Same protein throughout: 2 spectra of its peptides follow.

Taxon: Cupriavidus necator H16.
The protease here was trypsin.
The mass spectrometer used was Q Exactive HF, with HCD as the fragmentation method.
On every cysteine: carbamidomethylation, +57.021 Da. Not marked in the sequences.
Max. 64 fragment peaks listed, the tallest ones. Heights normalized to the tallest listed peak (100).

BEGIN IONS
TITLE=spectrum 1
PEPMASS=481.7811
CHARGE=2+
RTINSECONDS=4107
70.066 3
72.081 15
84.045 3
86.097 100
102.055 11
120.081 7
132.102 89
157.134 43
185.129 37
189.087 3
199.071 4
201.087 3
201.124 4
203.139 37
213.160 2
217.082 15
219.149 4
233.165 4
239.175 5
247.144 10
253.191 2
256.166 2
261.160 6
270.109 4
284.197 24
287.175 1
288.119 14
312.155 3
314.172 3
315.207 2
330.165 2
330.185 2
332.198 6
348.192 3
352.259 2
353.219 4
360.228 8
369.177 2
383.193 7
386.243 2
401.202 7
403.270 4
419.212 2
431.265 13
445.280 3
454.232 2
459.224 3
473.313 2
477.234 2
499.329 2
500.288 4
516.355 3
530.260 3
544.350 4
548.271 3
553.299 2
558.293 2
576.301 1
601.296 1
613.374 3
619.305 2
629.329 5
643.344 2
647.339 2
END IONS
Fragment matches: 132.102: y1 +L | 203.139: y2 +A | 419.212: y4 +SE | 185.129: b2 +AL | 284.197: b3 +V | 431.265: b4 +F | 544.350: b5 +L | 314.172: y3-H2O | 401.202: y4-H2O | 613.374: b6-H2O | 157.134: a2 | 403.270: a4 | 516.355: a5 | 189.087: internal SE-CO | 199.071: internal SE-H2O | 201.087: internal EA | 201.124: internal LS | 213.160: internal LV | 217.082: internal SE | 219.149: internal VF-CO | 233.165: internal FL-CO | 247.144: internal VF | 261.160: internal FL | 270.109: internal SEA-H2O | 288.119: internal SEA | 312.155: internal LSE-H2O | 330.165: internal LSE | 348.192: internal FLS | 360.228: internal LVF | 473.313: internal LVFL | 477.234: internal FLSE | 72.081: V immonium | 84.045: E-H2O immonium | 86.097: L/I immonium | 102.055: E immonium | 120.081: F immonium
Candidate: ALVFLSEAL 99%

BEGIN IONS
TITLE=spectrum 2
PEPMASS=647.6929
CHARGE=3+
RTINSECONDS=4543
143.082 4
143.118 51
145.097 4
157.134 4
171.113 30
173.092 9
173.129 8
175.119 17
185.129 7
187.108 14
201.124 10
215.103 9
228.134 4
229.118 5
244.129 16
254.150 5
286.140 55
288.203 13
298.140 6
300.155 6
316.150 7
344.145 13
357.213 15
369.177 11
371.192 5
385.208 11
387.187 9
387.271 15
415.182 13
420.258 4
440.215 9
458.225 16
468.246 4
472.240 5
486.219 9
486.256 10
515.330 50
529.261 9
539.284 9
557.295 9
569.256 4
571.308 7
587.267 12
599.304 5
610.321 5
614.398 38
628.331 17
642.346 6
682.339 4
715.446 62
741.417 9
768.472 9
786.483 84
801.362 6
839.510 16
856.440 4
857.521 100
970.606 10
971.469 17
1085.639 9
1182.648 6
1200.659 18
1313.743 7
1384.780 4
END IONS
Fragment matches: 175.119: y1 +R | 288.203: y2 +L | 387.271: y3 +V | 515.330: y4 +Q | 614.398: y5 +V | 715.446: y6 +T | 786.483: y7 +A | 857.521: y8 +A | 970.606: y9 +I | 1085.639: y10 +D | 1200.659: y11 +D | 1313.743: y12 +L | 1384.780: y13 +A | 171.113: b2 +AV | 286.140: b3 +D | 385.208: b4 +V | 486.256: b5 +T | 557.295: b6 +A | 628.331: b7 +A | 741.417: b8 +L | 856.440: b9 +D | 971.469: b10 +D | 768.472: y7-H2O | 839.510: y8-H2O | 420.258: y8-H2O++ | 1182.648: y11-H2O | 468.246: b5-H2O | 539.284: b6-H2O | 610.321: b7-H2O | 143.118: a2 | 357.213: a4 | 143.082: internal AA | 145.097: internal TA-CO | 157.134: internal AL-CO | 173.092: internal TA | 173.129: internal VT-CO | 185.129: internal AL | 187.108: internal VD-CO | 201.124: internal VT | 215.103: internal VD | 228.134: internal VQ | 229.118: internal LD | 244.129: internal TAA | 298.140: internal DVT-H2O | 300.155: internal ALD | 316.150: internal DVT | 344.145: internal LDD | 371.192: internal AALD | 387.187: internal DVTA | 415.182: internal ALDD
Candidate: AVDVTAALDDIAATVQVLR 99%

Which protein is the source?
Dienelactone hydrolase family protein (H16_B0175, Q0K4U8).

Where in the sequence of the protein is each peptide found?
AVDVTAALDDIAATVQVLR (95-113), ALVFLSEAL (228-236).

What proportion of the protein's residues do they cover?
28 of 236 residues covered (12%).